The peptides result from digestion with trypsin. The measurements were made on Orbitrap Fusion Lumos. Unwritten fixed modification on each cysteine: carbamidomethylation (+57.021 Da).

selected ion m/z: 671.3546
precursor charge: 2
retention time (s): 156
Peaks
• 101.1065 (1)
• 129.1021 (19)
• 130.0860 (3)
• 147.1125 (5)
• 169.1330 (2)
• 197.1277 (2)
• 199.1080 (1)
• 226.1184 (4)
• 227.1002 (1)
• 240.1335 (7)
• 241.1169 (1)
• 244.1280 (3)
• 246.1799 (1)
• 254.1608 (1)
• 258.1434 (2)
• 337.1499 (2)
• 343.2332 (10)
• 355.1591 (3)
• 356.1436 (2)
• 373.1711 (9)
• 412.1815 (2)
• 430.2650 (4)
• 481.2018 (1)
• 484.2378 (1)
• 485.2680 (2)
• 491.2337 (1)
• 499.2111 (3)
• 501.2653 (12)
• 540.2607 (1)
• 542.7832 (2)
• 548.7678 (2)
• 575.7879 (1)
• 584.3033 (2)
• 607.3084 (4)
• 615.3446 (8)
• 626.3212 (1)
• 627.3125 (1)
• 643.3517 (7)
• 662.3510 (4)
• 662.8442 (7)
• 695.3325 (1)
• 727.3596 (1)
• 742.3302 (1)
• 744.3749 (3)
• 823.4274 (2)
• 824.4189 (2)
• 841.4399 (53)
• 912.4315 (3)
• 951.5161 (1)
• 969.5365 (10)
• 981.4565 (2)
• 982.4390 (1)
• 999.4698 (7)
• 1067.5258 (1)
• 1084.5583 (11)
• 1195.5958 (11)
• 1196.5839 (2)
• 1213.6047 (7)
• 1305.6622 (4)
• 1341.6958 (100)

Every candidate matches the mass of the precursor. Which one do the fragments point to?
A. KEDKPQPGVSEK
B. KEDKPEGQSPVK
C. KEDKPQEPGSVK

Candidate B, KEDKPEGQSPVK.

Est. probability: 0.99
Annotated peaks: 1341.70 p; 841.44 y8; 129.10 y1-H2O; 501.27 b4; 1084.56 y10; 1195.60 b11; 969.54 y9; 343.23 y3; 373.17 b3; 615.34 y6; 662.84 p-NH3++; 240.13 b2-H2O; 999.47 b9; 1213.60 y11; 147.11 y1; 430.27 y4; 662.35 p-H2O++; 607.31 y11++; 244.13 int. DK; 355.16 b3-H2O; 130.09 y1-NH3; 912.43 b8; 499.21 int. PEGQS; 356.14 b3-NH3; 258.14 b2; 823.43 y8-H2O; 548.77 b10++; 1196.58 y11-NH3; 412.18 int. PEGQ; 981.46 b9-H2O; 169.13 int. PV-CO; 824.42 y8-NH3; 197.13 int. PV; 485.27 y9++; 542.78 y10++; 199.11 int. PE-CO; 1067.53 y10-NH3; 227.10 int. PE; 982.44 b9-NH3; 246.18 y2; 484.24 b4-NH3; 951.52 y9-H2O; 727.36 b6; 101.11 a1; 241.12 b2-NH3; 491.23 b9-H2O++